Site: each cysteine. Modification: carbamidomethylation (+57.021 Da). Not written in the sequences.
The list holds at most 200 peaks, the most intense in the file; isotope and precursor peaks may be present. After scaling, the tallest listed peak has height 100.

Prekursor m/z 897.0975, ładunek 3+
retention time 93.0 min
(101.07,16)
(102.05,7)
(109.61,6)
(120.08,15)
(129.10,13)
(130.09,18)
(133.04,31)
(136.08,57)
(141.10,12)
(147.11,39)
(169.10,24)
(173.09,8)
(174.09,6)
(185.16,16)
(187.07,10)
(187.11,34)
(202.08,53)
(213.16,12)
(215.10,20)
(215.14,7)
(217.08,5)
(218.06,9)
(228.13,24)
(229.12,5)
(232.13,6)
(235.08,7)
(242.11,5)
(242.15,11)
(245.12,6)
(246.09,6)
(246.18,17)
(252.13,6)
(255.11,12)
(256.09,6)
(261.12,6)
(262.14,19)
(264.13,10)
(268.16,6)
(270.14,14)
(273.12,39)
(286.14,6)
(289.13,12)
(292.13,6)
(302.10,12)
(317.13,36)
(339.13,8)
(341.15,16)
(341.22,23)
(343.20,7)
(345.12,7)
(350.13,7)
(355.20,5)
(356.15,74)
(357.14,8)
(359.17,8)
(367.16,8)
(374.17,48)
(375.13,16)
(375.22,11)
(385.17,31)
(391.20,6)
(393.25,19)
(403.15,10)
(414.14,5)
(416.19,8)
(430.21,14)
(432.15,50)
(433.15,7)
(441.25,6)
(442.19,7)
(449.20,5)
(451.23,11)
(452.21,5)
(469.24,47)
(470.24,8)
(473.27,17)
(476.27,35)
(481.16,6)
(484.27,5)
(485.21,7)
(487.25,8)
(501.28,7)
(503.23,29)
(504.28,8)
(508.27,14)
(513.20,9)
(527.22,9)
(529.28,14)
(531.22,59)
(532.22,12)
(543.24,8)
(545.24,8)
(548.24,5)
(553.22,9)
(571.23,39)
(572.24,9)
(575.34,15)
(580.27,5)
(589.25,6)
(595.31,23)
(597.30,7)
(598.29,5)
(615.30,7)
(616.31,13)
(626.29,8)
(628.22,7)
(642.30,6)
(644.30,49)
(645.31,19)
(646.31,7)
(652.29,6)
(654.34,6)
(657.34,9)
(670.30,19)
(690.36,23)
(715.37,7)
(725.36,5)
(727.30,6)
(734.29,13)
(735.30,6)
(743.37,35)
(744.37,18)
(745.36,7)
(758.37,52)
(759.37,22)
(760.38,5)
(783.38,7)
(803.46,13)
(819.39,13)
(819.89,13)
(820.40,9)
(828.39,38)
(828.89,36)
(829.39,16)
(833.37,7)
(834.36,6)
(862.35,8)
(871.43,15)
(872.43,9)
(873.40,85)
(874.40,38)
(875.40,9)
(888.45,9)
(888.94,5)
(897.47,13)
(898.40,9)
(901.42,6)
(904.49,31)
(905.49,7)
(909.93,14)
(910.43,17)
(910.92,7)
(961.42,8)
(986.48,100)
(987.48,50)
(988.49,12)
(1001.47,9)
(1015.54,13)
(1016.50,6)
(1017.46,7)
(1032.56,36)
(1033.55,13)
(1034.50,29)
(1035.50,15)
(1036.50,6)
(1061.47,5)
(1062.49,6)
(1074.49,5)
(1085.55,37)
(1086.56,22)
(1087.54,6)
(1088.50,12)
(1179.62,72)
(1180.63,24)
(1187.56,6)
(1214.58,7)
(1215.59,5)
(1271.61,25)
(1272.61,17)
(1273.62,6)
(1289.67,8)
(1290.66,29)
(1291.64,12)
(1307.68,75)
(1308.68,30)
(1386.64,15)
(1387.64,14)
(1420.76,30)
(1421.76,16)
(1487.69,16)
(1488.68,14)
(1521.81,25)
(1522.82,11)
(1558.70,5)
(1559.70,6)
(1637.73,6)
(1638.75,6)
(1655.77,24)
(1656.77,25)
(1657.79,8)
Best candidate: DVCGVLVQYPATDGEVIDYSDFVK (prob. 0.99)
Molecular formula: C120H181N27O41S; Calculated monoisotopic mass: 2688.2629 Da; Precursor error: +2.9 ppm; Share of listed intensity explained: 57%; Bond coverage: 21 of 23; Source protein: Glycine cleavage system P protein (AXG93_1062s1130, A0A176W5Y8); Organism: Marchantia polymorpha; Precursor neutral mass: 2688.271 Da; Order not shown by the fragments: D1-V2, P10-A11
Assigned peaks: 101.07 imm Q, 102.05 imm E, 120.08 imm F, 129.10 y1-H2O, 130.09 y1-NH3, 133.04 imm C(cam), 136.08 imm Y, 141.10 internal PA-CO, 147.11 y1, 169.10 internal PA, 173.09 internal AT, 185.16 internal VL-CO, 187.07 internal GE, 187.11 a2, 213.16 internal VL, 215.10 b2, 217.08 internal TD, 218.06 internal CG, 228.13 internal VQ, 229.12 internal EV, 246.18 y2, 252.13 internal PAT-H2O, 261.12 internal YP, 264.13 internal QY-CO, 270.14 internal PAT, 286.14 internal GEV, 292.13 internal QY, 302.10 internal DGE, 317.13 internal VCG, 341.22 internal LVQ, 350.13 internal SDF, 375.13 b3, 385.17 internal PATD, 391.20 internal VQY, 393.25 y3, 403.15 internal TDGE, 414.14 b4-H2O, 416.19 internal VCGV, 430.21 internal CGVL, 432.15 b4, 433.15 b4 isotope, 442.19 internal PATDG, 449.20 internal SDFV, 481.16 internal DYSD, 503.23 a5, 504.28 internal LVQY, 508.27 y4, 531.22 b5, 532.22 b5 isotope, 571.23 internal PATDGE, 572.24 internal PATDGE isotope, 595.31 y5, 616.31 a6, 626.29 b6-H2O, 644.30 b6, 645.31 b6 isotope, 725.36 b7-H2O, 743.37 b7, 744.37 b7 isotope, 758.37 y6, 759.37 y6 isotope, 760.38 y6 2nd isotope, 819.39 y15-H2O++, 819.89 y15-H2O++ isotope, 820.40 y15-H2O++ 2nd isotope, 828.39 y15++, 828.89 y15++ isotope, 829.39 y15++ 2nd isotope, 871.43 b8, 873.40 y7, 874.40 y7 isotope, 875.40 y7 2nd isotope, 901.42 y16-NH3++, 909.93 y16++, 910.43 y16++ isotope, 910.92 y16++ 2nd isotope, 986.48 y8, 987.48 y8 isotope, 988.49 y8 2nd isotope, 1017.46 b9-NH3, 1034.50 b9, 1035.50 b9 isotope, 1036.50 b9 2nd isotope, 1085.55 y9, 1086.56 y9 isotope, 1214.58 y10, 1215.59 y10 isotope, 1271.61 y11, 1272.61 y11 isotope, 1273.62 y11 2nd isotope, 1386.64 y12, 1387.64 y12 isotope, 1487.69 y13, 1638.75 y15-NH3, 1655.77 y15, 1656.77 y15 isotope
Probable co-eluting peptide: NSATIQFQTLDVTLDK, charge 2, m/z 897.47; its peaks: 202.08 b2, 262.14 y2, 273.12 b3, 374.17 b4, 476.27 y4, 487.25 b5, 575.34 y5, 615.30 b6, 690.36 y6, 904.49 y8, 1032.56 y9, 1179.62 y10, 1307.68 y11, 1420.76 y12, 1521.81 y13

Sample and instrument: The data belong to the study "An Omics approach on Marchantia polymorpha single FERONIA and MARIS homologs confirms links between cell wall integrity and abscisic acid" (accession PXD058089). The sample derives from Marchantia polymorpha. Proteolysis was carried out with trypsin. Acquisition: HCD on Q Exactive Plus.